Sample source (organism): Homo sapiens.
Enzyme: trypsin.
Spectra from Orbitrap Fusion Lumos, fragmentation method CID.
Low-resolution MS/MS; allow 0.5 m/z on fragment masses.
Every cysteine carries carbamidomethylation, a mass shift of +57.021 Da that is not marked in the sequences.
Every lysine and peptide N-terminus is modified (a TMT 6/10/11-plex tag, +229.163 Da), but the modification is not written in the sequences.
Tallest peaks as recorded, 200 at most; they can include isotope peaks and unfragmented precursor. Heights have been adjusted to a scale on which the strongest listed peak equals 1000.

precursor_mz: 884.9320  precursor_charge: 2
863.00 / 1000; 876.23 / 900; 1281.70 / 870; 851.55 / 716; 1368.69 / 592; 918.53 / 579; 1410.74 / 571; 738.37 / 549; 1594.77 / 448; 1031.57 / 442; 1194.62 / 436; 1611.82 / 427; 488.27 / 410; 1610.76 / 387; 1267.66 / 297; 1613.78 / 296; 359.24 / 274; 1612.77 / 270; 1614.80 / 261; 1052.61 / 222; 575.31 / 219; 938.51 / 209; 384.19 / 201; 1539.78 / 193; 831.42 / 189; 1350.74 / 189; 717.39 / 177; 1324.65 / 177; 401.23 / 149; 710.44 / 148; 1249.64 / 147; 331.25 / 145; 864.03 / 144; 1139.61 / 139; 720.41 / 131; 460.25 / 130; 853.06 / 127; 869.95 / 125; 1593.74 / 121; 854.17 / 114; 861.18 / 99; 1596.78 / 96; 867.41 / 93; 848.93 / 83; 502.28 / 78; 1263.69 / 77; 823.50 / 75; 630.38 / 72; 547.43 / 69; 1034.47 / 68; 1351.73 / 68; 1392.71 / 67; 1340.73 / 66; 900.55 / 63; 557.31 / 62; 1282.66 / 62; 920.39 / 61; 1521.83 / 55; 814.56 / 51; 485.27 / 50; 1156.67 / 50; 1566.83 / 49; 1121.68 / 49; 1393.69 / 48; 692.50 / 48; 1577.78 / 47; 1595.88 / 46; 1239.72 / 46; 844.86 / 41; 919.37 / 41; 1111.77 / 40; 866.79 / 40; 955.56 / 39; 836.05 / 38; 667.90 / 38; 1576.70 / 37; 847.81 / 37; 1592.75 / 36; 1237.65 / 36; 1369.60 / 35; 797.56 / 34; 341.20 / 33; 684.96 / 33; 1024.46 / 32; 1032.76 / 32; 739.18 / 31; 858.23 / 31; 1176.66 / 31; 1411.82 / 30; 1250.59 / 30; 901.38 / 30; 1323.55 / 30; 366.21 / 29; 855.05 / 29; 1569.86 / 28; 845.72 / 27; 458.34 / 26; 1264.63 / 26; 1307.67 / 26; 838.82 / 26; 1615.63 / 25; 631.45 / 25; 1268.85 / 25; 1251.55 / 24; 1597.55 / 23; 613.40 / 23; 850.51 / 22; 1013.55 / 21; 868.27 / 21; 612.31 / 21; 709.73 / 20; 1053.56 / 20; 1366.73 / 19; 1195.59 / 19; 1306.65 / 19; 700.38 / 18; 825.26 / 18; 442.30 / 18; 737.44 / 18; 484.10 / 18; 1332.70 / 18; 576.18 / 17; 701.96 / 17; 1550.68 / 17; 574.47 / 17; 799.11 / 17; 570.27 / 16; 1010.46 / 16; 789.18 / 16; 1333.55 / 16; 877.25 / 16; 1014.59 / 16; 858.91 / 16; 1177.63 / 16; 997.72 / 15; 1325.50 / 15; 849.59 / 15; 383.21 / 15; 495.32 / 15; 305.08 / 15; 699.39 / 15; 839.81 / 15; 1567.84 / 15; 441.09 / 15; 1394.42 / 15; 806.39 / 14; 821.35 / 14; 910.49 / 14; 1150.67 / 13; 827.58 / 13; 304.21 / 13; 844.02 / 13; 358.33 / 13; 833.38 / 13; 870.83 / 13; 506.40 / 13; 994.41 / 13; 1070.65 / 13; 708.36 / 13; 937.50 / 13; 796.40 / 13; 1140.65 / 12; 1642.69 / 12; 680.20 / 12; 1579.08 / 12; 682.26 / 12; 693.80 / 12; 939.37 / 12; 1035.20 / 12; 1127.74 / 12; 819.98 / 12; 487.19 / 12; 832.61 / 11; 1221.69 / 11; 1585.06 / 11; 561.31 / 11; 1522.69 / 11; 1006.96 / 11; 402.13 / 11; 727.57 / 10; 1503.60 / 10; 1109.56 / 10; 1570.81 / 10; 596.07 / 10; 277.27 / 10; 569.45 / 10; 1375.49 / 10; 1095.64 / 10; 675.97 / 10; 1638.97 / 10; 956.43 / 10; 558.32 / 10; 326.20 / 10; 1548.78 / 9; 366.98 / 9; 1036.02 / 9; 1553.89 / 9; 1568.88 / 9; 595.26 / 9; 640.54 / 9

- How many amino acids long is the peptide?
  Residue count: 13.

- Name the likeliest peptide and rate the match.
  EESYLSNSQTPER
How sure: 99%

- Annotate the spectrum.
  876.23 -> precursor-H2O^2; 1281.70 -> y(11); 851.55 -> b(5); 1368.69 -> b(10); 918.53 -> y(8); 1410.74 -> y(12); 738.37 -> b(4); 1594.77 -> b(12); 1031.57 -> y(9); 1194.62 -> y(10); 488.27 -> b(2); 1267.66 -> b(9); 359.24 -> b(1); 1052.61 -> b(7); 575.31 -> b(3); 938.51 -> b(6); 384.19 -> y(3)-NH3; 831.42 -> y(7); 1350.74 -> b(10)-H2O; 717.39 -> y(6); 401.23 -> y(3); 710.44 -> a(4); 1249.64 -> b(9)-H2O; 331.25 -> a(1); 1139.61 -> b(8); 720.41 -> b(4)-H2O; 502.28 -> y(4); 1263.69 -> y(11)-H2O; 823.50 -> a(5); 630.38 -> y(5); 547.43 -> a(3); 1034.47 -> b(7)-H2O; 1392.71 -> y(12)-H2O; 1340.73 -> a(10); 900.55 -> y(8)-H2O; 557.31 -> b(3)-H2O; 1282.66 -> y(11)+i; 485.27 -> y(4)-NH3; 1566.83 -> a(12); 1577.78 -> b(12)-NH3; 1595.88 -> b(12)+i; 919.37 -> y(8)+i; 1576.70 -> b(12)-H2O; 1369.60 -> b(10)+i; 1032.76 -> y(9)+i; 739.18 -> b(4)+i; 1176.66 -> y(10)-H2O; 1411.82 -> y(12)+i; 631.45 -> y(5)+i; 1268.85 -> b(9)+i; 613.40 -> y(5)-NH3; 1013.55 -> y(9)-H2O; 612.31 -> y(5)-H2O; 1053.56 -> b(7)+i; 1195.59 -> y(10)+i; 576.18 -> b(3)+i; 1014.59 -> y(9)-H2O+i; 1140.65 -> b(8)+i; 939.37 -> b(6)+i; 832.61 -> y(7)+i; 402.13 -> y(3)+i; 558.32 -> b(3)-H2O+i

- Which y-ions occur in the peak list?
  y3, y4, y5, y6, y7, y8, y9, y10, y11 and y12.

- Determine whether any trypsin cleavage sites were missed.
  There are none.

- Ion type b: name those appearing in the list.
  b1, b2, b3, b4, b5, b6, b7, b8, b9, b10 and b12.

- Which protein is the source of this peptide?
  HAUS augmin-like complex subunit 6 (HAUS6, Q7Z4H7), residues 849 to 861.